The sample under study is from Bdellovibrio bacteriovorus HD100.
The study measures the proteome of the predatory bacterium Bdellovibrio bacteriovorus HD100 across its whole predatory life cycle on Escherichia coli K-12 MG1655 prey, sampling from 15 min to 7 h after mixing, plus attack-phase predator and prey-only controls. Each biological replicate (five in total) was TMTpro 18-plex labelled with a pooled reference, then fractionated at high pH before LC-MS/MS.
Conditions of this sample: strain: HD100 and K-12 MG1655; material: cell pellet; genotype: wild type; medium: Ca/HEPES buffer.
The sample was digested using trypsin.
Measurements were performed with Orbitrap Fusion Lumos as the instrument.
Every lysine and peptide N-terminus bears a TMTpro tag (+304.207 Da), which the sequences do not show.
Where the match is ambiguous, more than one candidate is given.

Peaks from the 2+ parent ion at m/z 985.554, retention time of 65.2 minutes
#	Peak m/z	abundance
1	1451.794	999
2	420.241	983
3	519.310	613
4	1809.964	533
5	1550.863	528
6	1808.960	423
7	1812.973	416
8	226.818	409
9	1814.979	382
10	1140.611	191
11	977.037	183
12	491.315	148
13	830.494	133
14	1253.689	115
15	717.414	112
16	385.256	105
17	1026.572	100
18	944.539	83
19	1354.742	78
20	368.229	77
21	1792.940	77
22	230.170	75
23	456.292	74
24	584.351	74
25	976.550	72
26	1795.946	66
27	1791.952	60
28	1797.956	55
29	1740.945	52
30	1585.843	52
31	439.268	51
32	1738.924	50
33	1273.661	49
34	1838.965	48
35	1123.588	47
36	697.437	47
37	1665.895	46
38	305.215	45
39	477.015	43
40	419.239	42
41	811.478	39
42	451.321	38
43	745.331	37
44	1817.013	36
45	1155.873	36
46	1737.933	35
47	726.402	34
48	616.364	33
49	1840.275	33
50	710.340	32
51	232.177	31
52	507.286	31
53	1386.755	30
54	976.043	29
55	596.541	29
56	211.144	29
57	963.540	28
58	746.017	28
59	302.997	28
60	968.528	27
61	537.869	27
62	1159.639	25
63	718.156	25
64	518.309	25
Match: DVPTINSQNIQAPLR
Confidence: 0.99
Close rivals: n/a
Modifications: only the fixed ones
Calculated mass: 1969.0917 Da
Bonds covered: 11 of 14
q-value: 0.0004
Observed mass: 1969.093 Da
Interpreted peaks:
1451.794 → y13
420.241 → b1
519.310 → b2
1550.863 → y14
1140.611 → y10
977.037 → precursor-NH3(2+)
491.315 → a2
830.494 → b5
1253.689 → y11
717.414 → b4
385.256 → y3
1026.572 → y9
944.539 → b6
1354.742 → y12
368.229 → y3-NH3
456.292 → y4
584.351 → y5
976.550 → precursor-H2O(2+)
1585.843 → b12
439.268 → y4-NH3
1273.661 → b9
1123.588 → y10-NH3
697.437 → y6
305.215 → whole tag
811.478 → y7
726.402 → y13(2+)
616.364 → b3
1386.755 → b10
211.144 → internal PL